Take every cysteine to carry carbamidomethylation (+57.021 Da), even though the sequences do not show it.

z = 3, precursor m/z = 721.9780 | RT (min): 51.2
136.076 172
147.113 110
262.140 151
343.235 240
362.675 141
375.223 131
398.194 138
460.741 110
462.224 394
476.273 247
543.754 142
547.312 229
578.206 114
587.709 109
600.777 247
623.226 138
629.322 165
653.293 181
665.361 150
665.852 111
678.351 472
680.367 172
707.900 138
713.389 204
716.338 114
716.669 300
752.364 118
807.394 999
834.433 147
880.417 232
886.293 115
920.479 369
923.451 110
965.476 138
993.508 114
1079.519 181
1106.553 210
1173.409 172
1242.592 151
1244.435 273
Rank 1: YM[+15.9949]EEMADTADAIEMATLDK
Conf.: weak
Not ruled out: YMEEM[+15.9949]ADTADAIEMATLDK [weak]
Localization is not certain.
Protein match: Dynactin subunit 1 (DCTN1, Q14203); Location: 293-311; Measured neutral mass: 2162.912 Da
Fragment ions (best match): {"136.076": "immonium Y", "147.113": "y1", "262.140": "y2", "375.223": "y3", "460.741": "y8(2+)", "476.273": "y4", "547.312": "y5", "678.351": "y6", "807.394": "y7", "886.293": "b7", "920.479": "y8", "1106.553": "y10", "1173.409": "b10", "1244.435": "b11"}

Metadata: Derived from Homo sapiens. Enzyme: trypsin. Fragmentation used: HCD.